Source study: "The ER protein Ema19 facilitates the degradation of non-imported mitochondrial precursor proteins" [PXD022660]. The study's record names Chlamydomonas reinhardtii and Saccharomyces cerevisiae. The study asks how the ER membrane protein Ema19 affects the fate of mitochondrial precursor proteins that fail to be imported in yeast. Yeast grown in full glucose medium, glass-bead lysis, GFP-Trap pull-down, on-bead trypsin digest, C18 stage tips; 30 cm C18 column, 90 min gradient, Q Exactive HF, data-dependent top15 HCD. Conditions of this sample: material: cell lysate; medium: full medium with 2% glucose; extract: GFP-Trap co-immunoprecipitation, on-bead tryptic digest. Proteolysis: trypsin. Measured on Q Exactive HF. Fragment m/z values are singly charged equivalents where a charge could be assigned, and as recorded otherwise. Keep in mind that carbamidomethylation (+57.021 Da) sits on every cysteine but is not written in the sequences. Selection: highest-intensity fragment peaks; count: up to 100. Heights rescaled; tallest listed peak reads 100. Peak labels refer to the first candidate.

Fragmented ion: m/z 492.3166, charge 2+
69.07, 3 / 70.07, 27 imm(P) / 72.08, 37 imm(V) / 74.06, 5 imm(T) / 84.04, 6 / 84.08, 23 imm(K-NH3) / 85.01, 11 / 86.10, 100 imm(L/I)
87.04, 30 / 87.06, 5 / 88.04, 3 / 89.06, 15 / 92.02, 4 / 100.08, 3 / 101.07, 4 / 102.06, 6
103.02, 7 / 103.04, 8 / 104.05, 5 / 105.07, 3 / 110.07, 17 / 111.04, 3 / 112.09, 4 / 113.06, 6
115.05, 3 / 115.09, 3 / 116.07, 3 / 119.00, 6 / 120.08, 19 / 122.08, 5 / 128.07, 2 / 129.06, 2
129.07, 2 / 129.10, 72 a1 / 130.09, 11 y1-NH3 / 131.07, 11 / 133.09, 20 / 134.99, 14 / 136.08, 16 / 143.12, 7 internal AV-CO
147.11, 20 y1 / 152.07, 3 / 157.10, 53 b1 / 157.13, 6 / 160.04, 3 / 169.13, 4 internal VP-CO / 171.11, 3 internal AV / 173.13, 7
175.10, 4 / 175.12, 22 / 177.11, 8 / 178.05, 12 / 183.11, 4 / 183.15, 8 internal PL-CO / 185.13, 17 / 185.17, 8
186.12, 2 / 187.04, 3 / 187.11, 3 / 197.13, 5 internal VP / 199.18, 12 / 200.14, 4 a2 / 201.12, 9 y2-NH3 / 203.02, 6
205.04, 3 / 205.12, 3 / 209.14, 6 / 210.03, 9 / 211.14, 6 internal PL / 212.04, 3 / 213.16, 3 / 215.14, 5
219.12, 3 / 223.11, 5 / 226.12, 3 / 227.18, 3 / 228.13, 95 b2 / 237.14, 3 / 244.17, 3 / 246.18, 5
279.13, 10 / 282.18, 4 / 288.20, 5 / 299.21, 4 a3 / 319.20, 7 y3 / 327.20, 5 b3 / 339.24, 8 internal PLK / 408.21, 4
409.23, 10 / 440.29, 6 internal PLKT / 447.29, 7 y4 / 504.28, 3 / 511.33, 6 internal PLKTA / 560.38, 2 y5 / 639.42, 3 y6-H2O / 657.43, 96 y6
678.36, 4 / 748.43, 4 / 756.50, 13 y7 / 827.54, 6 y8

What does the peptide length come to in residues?
The peptide is 9 residues long.

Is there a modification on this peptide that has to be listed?
Yes. What should be reported: carbamylation on the N-terminus.

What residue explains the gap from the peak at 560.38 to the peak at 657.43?
Here the gap is 97.05, a match for proline (P) with its residue mass of 97.05.

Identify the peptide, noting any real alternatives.
[Carbamyl]-LAVPLKTAK
Probability: 85%
Next best: -

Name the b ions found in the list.
b1, b2 and b3.

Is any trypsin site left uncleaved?
Cleavage did not occur after K6; the total is 1.

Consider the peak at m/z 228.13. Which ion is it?
For m/z 228.13, the assignment is b2: the first 2 residues (LA), charge 1+.